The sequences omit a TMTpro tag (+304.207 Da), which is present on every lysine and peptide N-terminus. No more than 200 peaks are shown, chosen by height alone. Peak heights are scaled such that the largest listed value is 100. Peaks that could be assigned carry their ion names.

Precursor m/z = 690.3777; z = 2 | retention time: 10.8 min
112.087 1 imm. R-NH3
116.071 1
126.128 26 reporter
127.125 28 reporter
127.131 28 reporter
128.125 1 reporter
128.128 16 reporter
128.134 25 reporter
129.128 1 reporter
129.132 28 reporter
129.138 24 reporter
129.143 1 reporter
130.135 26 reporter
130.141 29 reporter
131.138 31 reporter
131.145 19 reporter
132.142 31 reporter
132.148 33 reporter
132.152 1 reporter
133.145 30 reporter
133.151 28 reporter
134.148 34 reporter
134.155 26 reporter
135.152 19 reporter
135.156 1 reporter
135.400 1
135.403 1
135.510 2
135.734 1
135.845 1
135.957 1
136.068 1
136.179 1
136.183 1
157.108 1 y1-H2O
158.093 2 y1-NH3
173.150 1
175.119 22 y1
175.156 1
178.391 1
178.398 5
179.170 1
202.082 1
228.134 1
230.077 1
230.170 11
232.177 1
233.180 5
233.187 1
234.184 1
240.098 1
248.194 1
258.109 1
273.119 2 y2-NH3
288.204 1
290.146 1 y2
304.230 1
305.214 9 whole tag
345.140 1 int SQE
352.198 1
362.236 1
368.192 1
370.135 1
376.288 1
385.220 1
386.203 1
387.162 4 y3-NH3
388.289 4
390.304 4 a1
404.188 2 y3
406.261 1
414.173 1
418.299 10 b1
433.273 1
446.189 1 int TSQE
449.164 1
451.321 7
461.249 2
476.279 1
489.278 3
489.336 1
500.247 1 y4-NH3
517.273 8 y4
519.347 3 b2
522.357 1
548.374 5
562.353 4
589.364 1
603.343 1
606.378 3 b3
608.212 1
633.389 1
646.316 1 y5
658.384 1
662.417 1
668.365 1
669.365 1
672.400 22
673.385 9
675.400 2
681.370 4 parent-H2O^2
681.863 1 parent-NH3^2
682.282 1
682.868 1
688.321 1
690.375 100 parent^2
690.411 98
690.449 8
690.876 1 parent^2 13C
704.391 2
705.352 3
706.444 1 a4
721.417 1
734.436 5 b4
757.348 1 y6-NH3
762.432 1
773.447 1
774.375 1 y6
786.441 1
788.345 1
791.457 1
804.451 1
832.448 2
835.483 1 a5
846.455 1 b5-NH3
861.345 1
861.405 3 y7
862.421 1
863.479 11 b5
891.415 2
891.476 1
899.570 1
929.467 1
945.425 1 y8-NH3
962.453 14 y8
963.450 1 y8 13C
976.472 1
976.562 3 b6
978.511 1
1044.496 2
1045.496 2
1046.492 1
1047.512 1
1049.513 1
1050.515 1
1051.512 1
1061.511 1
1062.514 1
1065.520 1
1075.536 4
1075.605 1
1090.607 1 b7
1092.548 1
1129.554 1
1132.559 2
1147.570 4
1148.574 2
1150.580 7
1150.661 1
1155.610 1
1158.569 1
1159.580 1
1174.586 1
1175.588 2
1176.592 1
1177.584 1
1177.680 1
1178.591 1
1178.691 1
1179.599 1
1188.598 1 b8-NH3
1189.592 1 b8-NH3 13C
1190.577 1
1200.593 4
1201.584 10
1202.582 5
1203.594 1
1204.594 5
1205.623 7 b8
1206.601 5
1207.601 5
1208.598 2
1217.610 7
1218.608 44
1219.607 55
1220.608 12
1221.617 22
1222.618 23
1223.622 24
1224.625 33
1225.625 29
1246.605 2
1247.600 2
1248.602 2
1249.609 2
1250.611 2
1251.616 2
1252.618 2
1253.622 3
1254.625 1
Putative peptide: LTSQEINDR
Confidence: high, 99%
Modifications: only the fixed ones
Calculated monoisotopic mass: 1378.7377 Da
Mass error: +2.3 ppm
Backbone bonds with an ion: 8 of 8
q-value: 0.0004
Taxon: Saccharomyces cerevisiae
Neutral mass: 1378.741 Da
Order not shown by the fragments: none

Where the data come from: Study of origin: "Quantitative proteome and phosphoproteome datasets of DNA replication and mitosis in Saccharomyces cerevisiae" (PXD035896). The biological material was derived from Saccharomyces cerevisiae. The sample: strain: W303; material: cells; genotype: wild type; medium: YEPD (yeast extract, peptone, glucose); method: TMT isobaric labelling. For digestion, trypsin was used. Acquired with HCD fragmentation.